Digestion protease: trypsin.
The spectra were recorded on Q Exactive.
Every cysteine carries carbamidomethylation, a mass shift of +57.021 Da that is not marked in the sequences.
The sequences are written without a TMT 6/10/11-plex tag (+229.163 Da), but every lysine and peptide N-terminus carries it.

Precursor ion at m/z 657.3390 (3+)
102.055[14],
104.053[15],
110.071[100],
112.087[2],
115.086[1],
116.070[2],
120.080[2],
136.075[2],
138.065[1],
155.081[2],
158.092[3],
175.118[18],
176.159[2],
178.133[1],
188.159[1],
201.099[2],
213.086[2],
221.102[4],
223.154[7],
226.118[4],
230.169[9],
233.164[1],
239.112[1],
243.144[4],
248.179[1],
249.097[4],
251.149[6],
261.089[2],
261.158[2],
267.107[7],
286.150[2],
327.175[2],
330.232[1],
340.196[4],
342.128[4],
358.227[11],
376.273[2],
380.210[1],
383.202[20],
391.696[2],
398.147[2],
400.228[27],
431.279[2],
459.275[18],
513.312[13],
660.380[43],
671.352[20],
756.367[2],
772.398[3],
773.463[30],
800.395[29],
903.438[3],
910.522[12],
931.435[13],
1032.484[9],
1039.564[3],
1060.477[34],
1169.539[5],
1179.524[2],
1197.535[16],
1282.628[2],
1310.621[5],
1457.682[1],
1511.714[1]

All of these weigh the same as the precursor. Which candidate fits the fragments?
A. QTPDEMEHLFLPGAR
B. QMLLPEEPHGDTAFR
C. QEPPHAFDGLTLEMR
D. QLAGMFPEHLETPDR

A, namely QTPDEMEHLFLPGAR.

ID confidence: 99%
Fragment assignments: 102.055 imm. E, 104.053 imm. M, 110.071 imm. H, 112.087 imm. R-NH3, 120.080 imm. F, 155.081 int PG, 158.092 y1-NH3, 175.118 y1, 213.086 int PD, 223.154 int HL-CO, 226.118 int PGA, 230.169 intact tag, 233.164 int LF-CO, 239.112 int EH-CO, 249.097 int EH-H2O, 251.149 int HL, 261.089 int EM, 261.158 int LF, 267.107 int EH, 286.150 y3-NH3, 330.232 a1, 342.128 int PDE, 358.227 b1, 383.202 y4-NH3, 398.147 int MEH, 400.228 y4, 431.279 a2, 459.275 b2, 513.312 y5, 660.380 y6, 671.352 b4, 756.367 y13++, 772.398 a5, 773.463 y7, 800.395 b5, 903.438 a6, 910.522 y8, 931.435 b6, 1032.484 a7, 1039.564 y9, 1060.477 b7, 1169.539 a8, 1179.524 b8-H2O, 1197.535 b8, 1282.628 y11-NH3, 1310.621 b9, 1457.682 b10, 1511.714 y13